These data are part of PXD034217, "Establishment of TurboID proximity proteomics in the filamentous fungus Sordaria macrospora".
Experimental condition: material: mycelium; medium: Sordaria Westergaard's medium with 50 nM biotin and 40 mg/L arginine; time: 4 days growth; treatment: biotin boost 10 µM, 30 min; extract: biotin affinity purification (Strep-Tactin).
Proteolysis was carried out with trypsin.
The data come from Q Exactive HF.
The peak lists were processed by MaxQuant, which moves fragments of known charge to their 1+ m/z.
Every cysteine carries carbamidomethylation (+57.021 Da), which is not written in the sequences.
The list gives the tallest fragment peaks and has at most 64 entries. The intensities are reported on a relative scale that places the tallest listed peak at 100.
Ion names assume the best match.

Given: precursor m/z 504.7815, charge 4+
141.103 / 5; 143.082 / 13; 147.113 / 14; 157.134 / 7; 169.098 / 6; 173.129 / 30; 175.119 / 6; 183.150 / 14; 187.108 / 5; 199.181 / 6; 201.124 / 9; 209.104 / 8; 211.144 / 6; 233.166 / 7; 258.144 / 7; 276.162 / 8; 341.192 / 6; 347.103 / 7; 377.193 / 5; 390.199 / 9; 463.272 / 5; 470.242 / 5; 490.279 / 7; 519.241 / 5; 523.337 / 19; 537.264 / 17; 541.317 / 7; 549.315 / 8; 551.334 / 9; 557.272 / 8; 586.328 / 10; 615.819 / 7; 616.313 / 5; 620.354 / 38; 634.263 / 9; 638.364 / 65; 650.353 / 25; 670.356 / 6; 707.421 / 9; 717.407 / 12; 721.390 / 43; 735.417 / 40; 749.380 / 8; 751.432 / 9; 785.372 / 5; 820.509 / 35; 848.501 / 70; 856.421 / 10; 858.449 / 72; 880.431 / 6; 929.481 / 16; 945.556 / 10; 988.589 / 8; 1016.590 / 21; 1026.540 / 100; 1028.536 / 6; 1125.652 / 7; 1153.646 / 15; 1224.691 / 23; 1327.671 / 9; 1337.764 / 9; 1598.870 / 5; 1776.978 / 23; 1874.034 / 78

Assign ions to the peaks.
143.08 (b2) | 147.11 (y1) | 258.14 (y2-H2O) | 341.19 (internal PSR) | 377.19 (internal PAHA) | 390.20 (y3) | 490.28 (internal PAHAL) | 537.26 (y4) | 551.33 (internal PSRPL) | 638.36 (internal PSRPLS) | 650.35 (y5) | 721.39 (y6) | 858.45 (y7) | 929.48 (y8) | 1026.54 (y9) | 1776.98 (y16) | 1874.03 (y17)

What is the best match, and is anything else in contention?
AAPSRPLSPLPAHALFNEK (0.99)

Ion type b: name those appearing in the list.
b2.

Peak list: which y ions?
y1, y3, y4, y5, y6, y7, y8, y9, y16 and y17.

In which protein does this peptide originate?
ATP citrate synthase (acl1, A0A8S8ZNB4), residues 38 to 56.

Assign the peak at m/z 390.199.
The peak at m/z 390.199 is the ion y3, which here means the last 3 residues (NEK), charge 1+.